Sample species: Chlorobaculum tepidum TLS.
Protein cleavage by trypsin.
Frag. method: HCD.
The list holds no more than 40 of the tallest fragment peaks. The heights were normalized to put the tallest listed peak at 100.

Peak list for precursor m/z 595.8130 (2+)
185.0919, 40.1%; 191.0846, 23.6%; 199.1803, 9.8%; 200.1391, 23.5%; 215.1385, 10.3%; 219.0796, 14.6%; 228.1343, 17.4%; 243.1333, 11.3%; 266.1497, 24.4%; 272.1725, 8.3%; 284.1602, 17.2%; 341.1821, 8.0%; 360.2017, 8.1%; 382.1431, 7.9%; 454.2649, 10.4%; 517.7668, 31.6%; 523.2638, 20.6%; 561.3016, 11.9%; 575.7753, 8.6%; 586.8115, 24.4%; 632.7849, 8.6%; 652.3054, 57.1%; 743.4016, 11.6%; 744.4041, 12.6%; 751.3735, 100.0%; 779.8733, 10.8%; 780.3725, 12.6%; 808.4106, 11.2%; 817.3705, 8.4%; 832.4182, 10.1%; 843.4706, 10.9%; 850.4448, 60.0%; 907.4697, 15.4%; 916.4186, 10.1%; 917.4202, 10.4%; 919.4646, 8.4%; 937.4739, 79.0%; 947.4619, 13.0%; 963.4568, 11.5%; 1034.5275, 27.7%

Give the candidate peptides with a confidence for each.
- GVPSVVEYNAR (99%)

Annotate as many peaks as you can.
m/z 360.2017: y3
m/z 523.2638: y4
m/z 652.3054: y5
m/z 751.3735: y6
m/z 850.4448: y7
m/z 937.4739: y8
m/z 1034.5275: y9
m/z 517.7668: y9++
m/z 341.1821: b4
m/z 919.4646: y8-H2O
m/z 586.8115: prec-H2O++
m/z 185.0919: int. PS
m/z 266.1497: int. VPS-H2O
m/z 284.1602: int. VPS

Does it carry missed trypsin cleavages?
No site was missed.

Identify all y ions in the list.
y3, y4, y5, y6, y7, y8 and y9.

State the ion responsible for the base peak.
m/z 751.3735 = y6; the last 6 residues (VEYNAR), charge 1+.

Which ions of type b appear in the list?
b4.